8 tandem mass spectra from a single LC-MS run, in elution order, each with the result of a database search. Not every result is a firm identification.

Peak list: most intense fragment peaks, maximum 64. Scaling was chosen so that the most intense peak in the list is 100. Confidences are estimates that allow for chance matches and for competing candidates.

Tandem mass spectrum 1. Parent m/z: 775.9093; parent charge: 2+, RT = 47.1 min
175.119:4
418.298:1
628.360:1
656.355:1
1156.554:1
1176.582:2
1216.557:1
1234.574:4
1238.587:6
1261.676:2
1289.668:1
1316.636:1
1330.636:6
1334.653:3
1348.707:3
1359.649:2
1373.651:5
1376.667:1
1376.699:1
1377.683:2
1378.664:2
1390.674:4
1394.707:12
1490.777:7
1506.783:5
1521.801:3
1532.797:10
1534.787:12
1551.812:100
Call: [TMTpro]-ISEQTYQLSR and a sodium ion in place of a proton (+21.982 Da), position not fixed by the fragments
ID confidence: 0.40
Other possibilities: other (0.60)
Fragment assignments: 175.119 (y1) | 418.298 (b1) | 656.355 (b3) | 1176.582 (b7) | 1289.668 (b8) | 1376.699 (b9) | 628.360 (a3) | 1261.676 (a8) | 1348.707 (a9)

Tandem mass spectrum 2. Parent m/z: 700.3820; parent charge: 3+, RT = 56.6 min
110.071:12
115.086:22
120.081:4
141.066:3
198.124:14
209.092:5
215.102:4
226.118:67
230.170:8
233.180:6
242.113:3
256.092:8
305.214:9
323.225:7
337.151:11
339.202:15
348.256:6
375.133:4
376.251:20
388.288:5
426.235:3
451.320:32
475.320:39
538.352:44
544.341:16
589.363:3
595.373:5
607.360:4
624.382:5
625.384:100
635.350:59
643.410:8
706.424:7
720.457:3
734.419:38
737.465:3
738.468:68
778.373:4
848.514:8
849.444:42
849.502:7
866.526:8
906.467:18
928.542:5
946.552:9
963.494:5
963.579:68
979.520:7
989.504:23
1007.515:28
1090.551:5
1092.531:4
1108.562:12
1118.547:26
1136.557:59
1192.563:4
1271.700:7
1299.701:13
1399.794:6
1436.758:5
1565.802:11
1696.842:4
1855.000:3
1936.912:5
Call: [TMTpro]-AVC[Carbamidomethyl]VN[Deamidated]GTEPQLSSK[TMTpro]
ID confidence: 0.99
Precursor mass error: +0.8 ppm
Fragment assignments: 451.320 (y1) | 538.352 (y2) | 625.384 (y3) | 738.468 (y4) | 866.526 (y5) | 963.579 (y6) | 376.251 (b1) | 475.320 (b2) | 635.350 (b3) | 734.419 (b4) | 849.444 (b5) | 906.467 (b6) | 1007.515 (b7) | 1136.557 (b8) | 720.457 (y4-H2O) | 848.514 (y5-H2O) | 849.502 (y5-NH3) | 946.552 (y6-NH3) | 989.504 (b7-H2O) | 1118.547 (b8-H2O) | 348.256 (a1) | 607.360 (a3) | 706.424 (a4) | 979.520 (a7) | 1108.562 (a8) | 198.124 (PQ-CO internal) | 215.102 (VN[Deamidated] internal) | 226.118 (PQ internal) | 339.202 (PQL internal) | 375.133 (C[Carbamidomethyl]VN[Deamidated] internal) | 426.235 (PQLS internal) | 305.214 (tag ion)

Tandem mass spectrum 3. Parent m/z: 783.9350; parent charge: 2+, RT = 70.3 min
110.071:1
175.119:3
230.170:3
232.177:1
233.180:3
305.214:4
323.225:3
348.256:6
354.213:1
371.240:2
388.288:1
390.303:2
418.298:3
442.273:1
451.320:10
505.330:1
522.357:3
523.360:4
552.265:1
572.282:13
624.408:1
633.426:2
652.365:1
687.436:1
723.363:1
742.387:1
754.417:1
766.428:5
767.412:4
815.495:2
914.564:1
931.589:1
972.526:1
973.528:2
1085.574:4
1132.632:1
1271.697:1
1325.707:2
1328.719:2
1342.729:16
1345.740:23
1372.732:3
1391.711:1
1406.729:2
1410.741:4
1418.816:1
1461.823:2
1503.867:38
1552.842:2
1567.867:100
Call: [TMTpro]-LSM[Oxidation]VQVW[Dioxidation]PVR
ID confidence: 0.40
Other possibilities: other (0.60)
Fragment assignments: 175.119 (y1) | 371.240 (y3) | 418.298 (b1) | 505.330 (b2) | 652.365 (b3) | 354.213 (y3-NH3) | 572.282 (y4-NH3) | 1085.574 (y9-CH4SO) | 687.436 (b4-CH4SO) | 815.495 (b5-CH4SO) | 914.564 (b6-CH4SO) | 1132.632 (b7-CH4SO) | 390.303 (a1) | 305.214 (tag ion)

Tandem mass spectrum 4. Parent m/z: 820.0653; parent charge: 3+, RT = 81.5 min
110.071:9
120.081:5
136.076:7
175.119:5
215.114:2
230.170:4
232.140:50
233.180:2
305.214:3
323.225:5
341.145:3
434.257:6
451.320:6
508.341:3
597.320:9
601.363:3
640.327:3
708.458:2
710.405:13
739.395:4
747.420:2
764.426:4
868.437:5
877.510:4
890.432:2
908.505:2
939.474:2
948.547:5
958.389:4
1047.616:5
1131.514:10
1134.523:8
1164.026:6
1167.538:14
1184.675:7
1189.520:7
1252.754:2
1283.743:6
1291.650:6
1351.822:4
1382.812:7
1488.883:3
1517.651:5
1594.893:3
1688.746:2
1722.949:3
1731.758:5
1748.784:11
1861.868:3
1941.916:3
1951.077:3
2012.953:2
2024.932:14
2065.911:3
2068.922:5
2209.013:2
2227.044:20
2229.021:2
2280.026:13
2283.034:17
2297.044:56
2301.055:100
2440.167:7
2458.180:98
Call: [TMTpro]-EYIPTVFDNYSAQSAVDGR and a sodium ion in place of a proton (+21.982 Da), position not fixed by the fragments
ID confidence: 0.90
Fragment assignments: 175.119 (y1) | 232.140 (y2) | 890.432 (y9) | 1167.538 (y11) | 1748.784 (y16) | 1861.868 (y17) | 2024.932 (y18) | 434.257 (b1) | 597.320 (b2) | 710.405 (b3) | 908.505 (b5) | 1291.650 (b8) | 1941.916 (b14) | 2012.953 (b15) | 2227.044 (b17) | 215.114 (y2-NH3) | 1731.758 (y16-NH3) | 2458.180 (parent) | 120.081 (F immonium) | 136.076 (Y immonium) | 305.214 (tag ion)

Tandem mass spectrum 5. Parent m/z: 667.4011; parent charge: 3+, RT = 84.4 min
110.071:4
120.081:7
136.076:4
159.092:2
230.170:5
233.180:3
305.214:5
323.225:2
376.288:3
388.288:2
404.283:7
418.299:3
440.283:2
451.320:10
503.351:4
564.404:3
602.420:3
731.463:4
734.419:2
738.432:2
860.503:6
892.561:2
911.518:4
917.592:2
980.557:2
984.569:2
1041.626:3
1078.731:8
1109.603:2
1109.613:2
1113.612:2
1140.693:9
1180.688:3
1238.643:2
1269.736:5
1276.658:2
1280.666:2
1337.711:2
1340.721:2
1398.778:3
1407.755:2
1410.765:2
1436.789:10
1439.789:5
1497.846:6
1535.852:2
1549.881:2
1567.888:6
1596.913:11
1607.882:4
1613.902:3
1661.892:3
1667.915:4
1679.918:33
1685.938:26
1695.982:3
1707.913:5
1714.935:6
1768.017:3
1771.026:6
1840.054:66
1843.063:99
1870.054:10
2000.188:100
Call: [TMTpro]-VVVEEVQVVELK[TMTpro] and a sodium ion in place of a proton (+21.982 Da), position not fixed by the fragments
ID confidence: 0.90
Fragment assignments: 451.320 (y1) | 564.404 (y2) | 1041.626 (y6) | 1140.693 (y7) | 1269.736 (y8) | 1398.778 (y9) | 1497.846 (y10) | 1596.913 (y11) | 404.283 (b1) | 503.351 (b2) | 602.420 (b3) | 731.463 (b4) | 860.503 (b5) | 1436.789 (b10) | 1549.881 (b11) | 376.288 (a1) | 2000.188 (parent) | 305.214 (tag ion)

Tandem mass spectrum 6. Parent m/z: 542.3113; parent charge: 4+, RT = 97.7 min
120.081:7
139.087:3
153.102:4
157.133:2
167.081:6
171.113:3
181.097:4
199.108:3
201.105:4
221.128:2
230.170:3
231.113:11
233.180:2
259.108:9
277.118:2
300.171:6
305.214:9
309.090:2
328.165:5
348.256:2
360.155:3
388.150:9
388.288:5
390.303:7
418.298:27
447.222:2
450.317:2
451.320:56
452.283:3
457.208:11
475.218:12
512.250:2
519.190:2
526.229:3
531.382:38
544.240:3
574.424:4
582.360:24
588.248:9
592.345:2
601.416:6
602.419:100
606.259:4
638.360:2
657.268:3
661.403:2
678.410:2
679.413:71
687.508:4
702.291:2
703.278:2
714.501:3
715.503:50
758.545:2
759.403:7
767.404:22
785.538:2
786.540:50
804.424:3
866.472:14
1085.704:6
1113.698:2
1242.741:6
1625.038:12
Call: [TMTpro]-ILALAPT[Dehydrated]FEMNPMK[TMTpro]
ID confidence: 0.60
Other possibilities: [TMTpro]-ILALAPTFE[Dehydrated]MNPMK[TMTpro] (0.25); other (0.15)
Fragment assignments, assuming the first: 451.320 (y1) | 582.360 (y2) | 679.413 (y3) | 418.298 (b1) | 531.382 (b2) | 602.419 (b3) | 715.503 (b4) | 786.540 (b5) | 1113.698 (b8) | 1242.741 (b9) | 661.403 (y3-H2O) | 390.303 (a1) | 574.424 (a3) | 687.508 (a4) | 758.545 (a5) | 1085.704 (a8) | 153.102 (PT[Dehydrated]-CO internal) | 181.097 (PT[Dehydrated] internal) | 231.113 (T[Dehydrated]F internal) | 259.108 (FE-H2O internal) | 277.118 (FE internal) | 328.165 (PT[Dehydrated]F internal) | 360.155 (T[Dehydrated]FE internal) | 457.208 (PT[Dehydrated]FE internal) | 588.248 (PT[Dehydrated]FEM internal) | 702.291 (PT[Dehydrated]FEMN internal) | 120.081 (F immonium) | 305.214 (tag ion)

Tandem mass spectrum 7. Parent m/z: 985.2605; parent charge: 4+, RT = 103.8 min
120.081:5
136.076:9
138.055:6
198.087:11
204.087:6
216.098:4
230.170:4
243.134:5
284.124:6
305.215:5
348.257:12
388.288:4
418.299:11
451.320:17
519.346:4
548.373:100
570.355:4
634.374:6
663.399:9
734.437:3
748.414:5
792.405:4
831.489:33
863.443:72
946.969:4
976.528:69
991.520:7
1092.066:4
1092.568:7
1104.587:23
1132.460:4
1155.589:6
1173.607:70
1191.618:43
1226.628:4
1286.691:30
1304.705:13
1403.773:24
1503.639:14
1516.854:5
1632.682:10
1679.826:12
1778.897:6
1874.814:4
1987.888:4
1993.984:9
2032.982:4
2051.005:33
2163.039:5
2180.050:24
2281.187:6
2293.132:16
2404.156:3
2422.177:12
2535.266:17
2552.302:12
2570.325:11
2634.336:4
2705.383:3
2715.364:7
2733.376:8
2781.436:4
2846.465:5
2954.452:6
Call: unknown

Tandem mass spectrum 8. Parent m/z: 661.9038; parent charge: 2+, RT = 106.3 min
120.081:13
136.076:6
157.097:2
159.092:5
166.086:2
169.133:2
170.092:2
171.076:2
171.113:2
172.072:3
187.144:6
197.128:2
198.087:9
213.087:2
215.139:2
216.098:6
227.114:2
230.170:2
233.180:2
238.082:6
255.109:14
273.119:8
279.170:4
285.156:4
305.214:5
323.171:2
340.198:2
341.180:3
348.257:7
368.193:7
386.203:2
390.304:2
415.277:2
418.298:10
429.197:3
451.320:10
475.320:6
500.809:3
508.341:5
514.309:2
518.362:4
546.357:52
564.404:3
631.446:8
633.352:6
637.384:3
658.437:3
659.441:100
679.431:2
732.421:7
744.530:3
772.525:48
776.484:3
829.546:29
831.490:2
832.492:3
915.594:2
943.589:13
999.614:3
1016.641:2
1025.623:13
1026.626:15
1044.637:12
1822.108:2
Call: [TMTpro]-LGAILGNTIF
ID confidence: 0.99
Precursor mass error: +0.0 ppm
Fragment assignments: 166.086 (y1) | 279.170 (y2) | 418.298 (b1) | 475.320 (b2) | 546.357 (b3) | 659.441 (b4) | 772.525 (b5) | 829.546 (b6) | 943.589 (b7) | 1044.637 (b8) | 1026.626 (b8-H2O) | 390.304 (a1) | 518.362 (a3) | 631.446 (a4) | 744.530 (a5) | 915.594 (a7) | 1016.641 (a8) | 171.113 (LG internal) | 172.072 (GN internal) | 187.144 (TI-CO internal) | 197.128 (TI-H2O internal) | 198.087 (NT-H2O internal) | 215.139 (TI internal) | 216.098 (NT internal) | 255.109 (GNT-H2O internal) | 273.119 (GNT internal) | 285.156 (LGN internal) | 386.203 (LGNT internal) | 120.081 (F immonium) | 305.214 (tag ion)

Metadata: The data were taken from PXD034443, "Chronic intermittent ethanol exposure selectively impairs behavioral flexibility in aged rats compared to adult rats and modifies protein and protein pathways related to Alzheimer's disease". In terms of species, the sample is from Rattus norvegicus. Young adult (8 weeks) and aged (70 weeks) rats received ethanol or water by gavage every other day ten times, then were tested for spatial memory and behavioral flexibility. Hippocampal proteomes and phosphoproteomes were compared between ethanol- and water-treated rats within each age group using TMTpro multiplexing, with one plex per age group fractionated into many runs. Experimental condition: material: hippocampus; time: aged (70 weeks old at start); tmt mix: ethanol gavage and water gavage rats; fraction: 23. Digestion was done with trypsin. Acquisition instrument: Q Exactive HF.